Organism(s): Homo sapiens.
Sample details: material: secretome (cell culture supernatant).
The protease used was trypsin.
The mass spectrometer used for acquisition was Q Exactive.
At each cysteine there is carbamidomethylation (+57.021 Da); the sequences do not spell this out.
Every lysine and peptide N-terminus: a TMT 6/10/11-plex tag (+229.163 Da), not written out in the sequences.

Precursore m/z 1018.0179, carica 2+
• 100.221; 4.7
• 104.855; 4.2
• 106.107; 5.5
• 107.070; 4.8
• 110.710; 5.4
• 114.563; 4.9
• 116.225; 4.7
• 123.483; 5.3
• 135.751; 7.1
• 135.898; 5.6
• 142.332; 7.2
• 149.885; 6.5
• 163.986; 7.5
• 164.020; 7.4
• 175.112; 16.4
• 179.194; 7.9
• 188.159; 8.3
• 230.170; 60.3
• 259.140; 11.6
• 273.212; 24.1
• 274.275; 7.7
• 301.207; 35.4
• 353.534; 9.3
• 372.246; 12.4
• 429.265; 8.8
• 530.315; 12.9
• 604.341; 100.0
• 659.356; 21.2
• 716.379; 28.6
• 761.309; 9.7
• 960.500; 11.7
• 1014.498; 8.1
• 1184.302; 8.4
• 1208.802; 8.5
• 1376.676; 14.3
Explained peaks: 230.170 [tag ion] | 259.140 [y2-NH3+] | 273.212 [a1+] | 301.207 [b1+] | 372.246 [b2+] | 429.265 [b3+] | 530.315 [b4+] | 604.341 [y6+] | 659.356 [b5+] | 716.379 [b6+] | 960.500 [b8+] | 1376.676 [y13+]
Peptide call: AAGTEGPFQEVDGVATTR 0.90
Cleavages seen: 8 of 17
Neutral mass: 2034.021 Da
Stretches of unproven order: P7-F8, Q9-D12, G13-R18